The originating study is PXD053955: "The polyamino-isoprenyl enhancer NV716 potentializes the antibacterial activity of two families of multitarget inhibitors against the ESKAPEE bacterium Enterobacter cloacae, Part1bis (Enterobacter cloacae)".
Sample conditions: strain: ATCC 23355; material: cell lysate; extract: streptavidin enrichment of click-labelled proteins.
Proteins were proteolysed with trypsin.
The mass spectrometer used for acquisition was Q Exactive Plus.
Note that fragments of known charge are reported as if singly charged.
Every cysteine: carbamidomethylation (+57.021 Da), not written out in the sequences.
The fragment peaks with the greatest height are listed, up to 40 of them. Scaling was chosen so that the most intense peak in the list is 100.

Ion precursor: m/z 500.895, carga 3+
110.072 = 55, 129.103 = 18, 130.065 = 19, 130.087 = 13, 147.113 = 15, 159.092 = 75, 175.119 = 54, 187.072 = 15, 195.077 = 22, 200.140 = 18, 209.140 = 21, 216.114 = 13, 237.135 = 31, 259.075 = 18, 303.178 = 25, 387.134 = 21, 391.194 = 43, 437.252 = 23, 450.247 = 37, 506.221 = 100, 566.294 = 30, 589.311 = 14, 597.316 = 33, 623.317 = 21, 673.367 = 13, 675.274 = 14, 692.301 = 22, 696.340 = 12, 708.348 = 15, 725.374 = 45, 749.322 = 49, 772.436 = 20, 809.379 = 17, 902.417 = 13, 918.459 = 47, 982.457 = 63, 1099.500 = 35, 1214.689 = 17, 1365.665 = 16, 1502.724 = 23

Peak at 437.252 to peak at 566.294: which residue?
Between the peaks lies a gap of 129.042, matching glutamate (E), for which the residue mass is 129.043.

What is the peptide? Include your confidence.
1. HVSLEGEGWDTDR (fairly confident, 95%)

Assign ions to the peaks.
mz,ion
175.119,y1
391.194,y3
506.221,y4
692.301,y5
749.322,y6
237.135,b2
437.252,b4
566.294,b5
623.317,b6
809.379,b8
675.274,y5-17
209.140,a2
187.072,internal EG
110.072,Imm-H
159.092,Imm-W

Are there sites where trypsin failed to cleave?
There are none.

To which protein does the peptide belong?
Aminopeptidase PepB (pepB, A0A7H8UEH3), residues 58 to 70.

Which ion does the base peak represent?
The peak at m/z 506.221 comes from y4, that is, the last 4 residues (DTDR), charge 1+.

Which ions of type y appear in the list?
y1, y3, y4, y5 and y6.